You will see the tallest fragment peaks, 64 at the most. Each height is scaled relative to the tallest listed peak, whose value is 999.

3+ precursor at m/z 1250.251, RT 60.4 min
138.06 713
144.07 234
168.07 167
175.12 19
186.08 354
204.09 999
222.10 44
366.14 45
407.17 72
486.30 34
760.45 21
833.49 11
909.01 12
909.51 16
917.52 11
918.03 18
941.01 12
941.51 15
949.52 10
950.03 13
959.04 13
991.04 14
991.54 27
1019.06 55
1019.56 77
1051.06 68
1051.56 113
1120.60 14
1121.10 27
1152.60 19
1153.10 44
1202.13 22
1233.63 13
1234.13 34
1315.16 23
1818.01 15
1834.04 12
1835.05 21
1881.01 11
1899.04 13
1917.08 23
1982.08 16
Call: (tmtpro)-M(ox)IENGSLSFLPTLR carrying about 1851 Da of N-glycan of unsettled composition
Confidence in the match: 90%
Alternative assignments: none close
Ions assigned: 138.06 [ox HexNAc fragment]; 144.07 [ox HexNAc fragment]; 168.07 [ox HexNAc-2H2O]; 175.12 [y1]; 186.08 [ox HexNAc-H2O]; 204.09 [ox HexNAc]; 366.14 [ox HexHexNAc]; 486.30 [y4]; 833.49 [y7]; 949.52 [Y0^2+]; 950.03 [Y0^2+ 13C]; 1051.06 [Y1^2+]; 1051.56 [Y1^2+ 13C]; 1152.60 [b8]; 1233.63 [Y3^2+]; 1234.13 [Y3^2+ 13C]

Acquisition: The biological source of the sample is Homo sapiens. Glycoproteomic profiling of human aortic valve leaflets to study extracellular matrix and proteoglycan (hyalectan) remodeling in calcific aortic valve disease. Control valves from transplant donors were compared with noncalcified and calcified regions of diseased valves, multiplexed by TMTpro labelling with a pooled reference channel. Experimental condition: material: aortic valve leaflet; extract: guanidine HCl extract, glycopeptide enriched (HILIC-Z); multiplexed groups: control valve, noncalcified and calcified regions of diseased valve, pooled reference. Cleaved with trypsin. Fragmentation was carried out by HCD, with Orbitrap Ascend as the instrument.